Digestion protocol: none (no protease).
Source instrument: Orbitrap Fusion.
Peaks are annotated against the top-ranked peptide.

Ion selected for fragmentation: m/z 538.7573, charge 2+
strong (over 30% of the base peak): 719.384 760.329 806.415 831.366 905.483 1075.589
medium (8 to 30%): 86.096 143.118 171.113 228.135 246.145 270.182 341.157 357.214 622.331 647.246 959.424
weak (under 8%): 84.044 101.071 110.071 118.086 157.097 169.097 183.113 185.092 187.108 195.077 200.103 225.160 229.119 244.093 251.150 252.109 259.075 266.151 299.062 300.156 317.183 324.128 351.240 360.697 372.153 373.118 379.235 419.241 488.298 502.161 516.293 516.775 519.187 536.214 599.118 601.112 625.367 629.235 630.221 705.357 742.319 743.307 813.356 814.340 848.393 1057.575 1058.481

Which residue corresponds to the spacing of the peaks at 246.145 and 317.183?
Spacing 71.038 -> alanine (A), residue mass 71.037.

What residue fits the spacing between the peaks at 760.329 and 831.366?
gap=71.037; residue=alanine (A); residue mass=71.037

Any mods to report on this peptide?
Yes, as follows: oxidation on M2.

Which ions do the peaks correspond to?
118.086	y1 +V
246.145	y2 +Q
317.183	y3 +A
519.187	b4
647.246	b5 +Q
760.329	b6 +L
831.366	b7 +A
959.424	b8 +Q
228.135	y2-H2O
229.119	y2-NH3
300.156	y3-NH3
259.075	b2-NH3
373.118	b3-NH3
502.161	b4-NH3
629.235	b5-H2O
630.221	b5-NH3
742.319	b6-H2O
743.307	b6-NH3
813.356	b7-H2O
814.340	b7-NH3
101.071	a1
372.153	internal-NEQ
84.044	immonium E-H2O
86.096	immonium L/I

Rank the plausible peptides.
QM(+15.99)NEQLAQV (99%)
Another precursor seems to contribute: AVVSPPALHNA/2 at m/z 538.30, with b2 171.113, b3 270.182, y3 341.157, b4 357.214, y6 622.331, y7 719.384, y8 806.415, y9 905.483